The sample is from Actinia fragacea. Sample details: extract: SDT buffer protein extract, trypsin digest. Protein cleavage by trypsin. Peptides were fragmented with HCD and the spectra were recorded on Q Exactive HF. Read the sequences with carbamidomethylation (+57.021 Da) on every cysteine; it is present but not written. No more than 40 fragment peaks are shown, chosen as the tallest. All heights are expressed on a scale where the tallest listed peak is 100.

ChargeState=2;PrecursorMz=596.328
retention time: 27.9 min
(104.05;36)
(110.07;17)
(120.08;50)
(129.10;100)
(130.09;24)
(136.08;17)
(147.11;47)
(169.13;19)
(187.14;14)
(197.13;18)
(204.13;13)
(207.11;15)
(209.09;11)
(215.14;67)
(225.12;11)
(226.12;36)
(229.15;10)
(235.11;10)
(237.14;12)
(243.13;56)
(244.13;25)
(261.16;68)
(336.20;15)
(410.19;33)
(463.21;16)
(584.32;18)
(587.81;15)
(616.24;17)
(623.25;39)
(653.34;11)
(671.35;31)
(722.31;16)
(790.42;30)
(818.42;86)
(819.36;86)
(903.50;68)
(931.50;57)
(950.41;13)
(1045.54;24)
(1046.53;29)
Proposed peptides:
1) RQGLESFINK, probability 99%
Monoisotopic mass: 1190.6408 Da | Share of listed intensity explained: 51% | Bonds covered: 5 of 9 | Protein: Sorting nexin-3 (LOC116286972, A0A6P8GYY9) | Neutral mass: 1190.641 Da
Marked peaks:
- imm(F), 120.08
- y1-H2O, 129.10
- y1-NH3, 130.09
- y1, 147.11
- y2-NH3, 244.13
- y2, 261.16
- b5, 584.32
- parent-NH3²⁺, 587.81
- b6-H2O, 653.34
- b6, 671.35
- a7, 790.42
- b7, 818.42
- a8, 903.50
- b8, 931.50
- b9, 1045.54